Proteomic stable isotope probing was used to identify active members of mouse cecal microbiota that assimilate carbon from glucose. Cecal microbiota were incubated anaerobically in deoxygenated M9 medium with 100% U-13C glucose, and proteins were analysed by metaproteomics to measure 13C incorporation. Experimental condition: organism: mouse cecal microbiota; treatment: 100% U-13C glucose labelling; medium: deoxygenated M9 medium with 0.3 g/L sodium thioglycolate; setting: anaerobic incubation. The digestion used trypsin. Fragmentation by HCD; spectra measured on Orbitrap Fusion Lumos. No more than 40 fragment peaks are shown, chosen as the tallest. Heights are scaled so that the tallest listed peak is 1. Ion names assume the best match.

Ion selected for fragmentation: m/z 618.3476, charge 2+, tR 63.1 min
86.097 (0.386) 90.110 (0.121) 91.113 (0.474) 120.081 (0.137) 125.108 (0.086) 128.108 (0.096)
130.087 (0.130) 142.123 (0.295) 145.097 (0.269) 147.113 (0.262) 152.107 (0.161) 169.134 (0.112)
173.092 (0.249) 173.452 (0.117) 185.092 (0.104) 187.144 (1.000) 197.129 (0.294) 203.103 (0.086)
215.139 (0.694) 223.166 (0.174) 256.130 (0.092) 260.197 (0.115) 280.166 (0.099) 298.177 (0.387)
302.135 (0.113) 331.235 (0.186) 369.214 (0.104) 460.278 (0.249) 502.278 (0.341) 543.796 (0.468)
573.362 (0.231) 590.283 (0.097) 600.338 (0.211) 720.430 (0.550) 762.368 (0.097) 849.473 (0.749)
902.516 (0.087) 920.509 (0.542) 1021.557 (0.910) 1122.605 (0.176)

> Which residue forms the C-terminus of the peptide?
The residue is lysine (K).

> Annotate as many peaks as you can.
y1 = 147.113; y2 = 260.197; y3 = 331.235; y4 = 460.278; y5 = 573.362; y6 = 720.430; y7 = 849.473; y8 = 920.509; y9 = 1021.557; y10 = 1122.605; b2 = 215.139; y1-NH3 = 130.087; y9-H2O 2+ = 502.278; b2-H2O = 197.129; b3-H2O = 298.177; b4-H2O = 369.214; a2 = 187.144; TA-CO internal = 145.097; TA internal = 173.092; TT-H2O internal = 185.092; TT internal = 203.103; TAE internal = 302.135; imm. L/I = 86.097; imm. F = 120.081

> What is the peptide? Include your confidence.
LTTAEFIEAIK
Assignment confidence: 99%

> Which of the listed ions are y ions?
y1, y2, y3, y4, y5, y6, y7, y8, y9 and y10.